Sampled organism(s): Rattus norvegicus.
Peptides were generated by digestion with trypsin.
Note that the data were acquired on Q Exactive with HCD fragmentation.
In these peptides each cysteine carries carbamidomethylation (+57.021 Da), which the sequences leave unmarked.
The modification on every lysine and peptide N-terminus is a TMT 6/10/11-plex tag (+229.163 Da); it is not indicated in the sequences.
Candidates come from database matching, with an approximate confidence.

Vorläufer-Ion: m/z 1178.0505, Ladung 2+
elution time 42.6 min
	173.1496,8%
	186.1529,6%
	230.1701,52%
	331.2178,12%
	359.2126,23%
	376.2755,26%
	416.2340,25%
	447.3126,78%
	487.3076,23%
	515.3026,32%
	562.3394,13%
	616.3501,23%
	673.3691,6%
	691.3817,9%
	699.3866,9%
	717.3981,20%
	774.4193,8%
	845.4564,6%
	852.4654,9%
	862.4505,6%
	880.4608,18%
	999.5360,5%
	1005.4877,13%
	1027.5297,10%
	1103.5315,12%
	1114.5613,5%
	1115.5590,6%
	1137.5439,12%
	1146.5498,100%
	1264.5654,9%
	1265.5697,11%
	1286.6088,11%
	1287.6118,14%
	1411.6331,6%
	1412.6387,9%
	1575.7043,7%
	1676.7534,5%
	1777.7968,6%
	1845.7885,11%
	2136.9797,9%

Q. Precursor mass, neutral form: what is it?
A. 2354.086 Da = 2 × (m/z − 1.00728).

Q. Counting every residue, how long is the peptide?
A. It contains 17 residues.

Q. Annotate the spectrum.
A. 376.2755: y1, 447.3126: y2, 562.3394: y3, 691.3817: y4, 359.2126: b1, 416.2340: b2, 515.3026: b3, 616.3501: b4, 717.3981: b5, 880.4608: b6, 1027.5297: b7, 1114.5613: b8, 1286.6088: b10, 673.3691: y4-18, 774.4193: y5-64, 845.4564: y6-64, 1005.4877: y7-64, 1264.5654: y10-64, 1411.6331: y11-64, 699.3866: b5-18, 862.4505: b6-18, 331.2178: a1, 487.3076: a3, 852.4654: a6, 999.5360: a7, 230.1701: tag ion, 1115.5590: b8+i, 1265.5697: y10-64+i, 1287.6118: b10+i, 1412.6387: y11-64+i

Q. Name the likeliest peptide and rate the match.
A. EGVTTYFSGDCAM(+15.99)EDAK - firm, 99%

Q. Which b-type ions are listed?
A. b1, b2, b3, b4, b5, b6, b7, b8 and b10.

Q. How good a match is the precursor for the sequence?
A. Computed m/z 1178.0479, giving +2.2 ppm error.

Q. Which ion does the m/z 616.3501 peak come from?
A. The identity of the m/z 616.3501 peak is b4: the first 4 residues (EGVT), charge 1+.

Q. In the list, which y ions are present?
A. y1, y2, y3 and y4.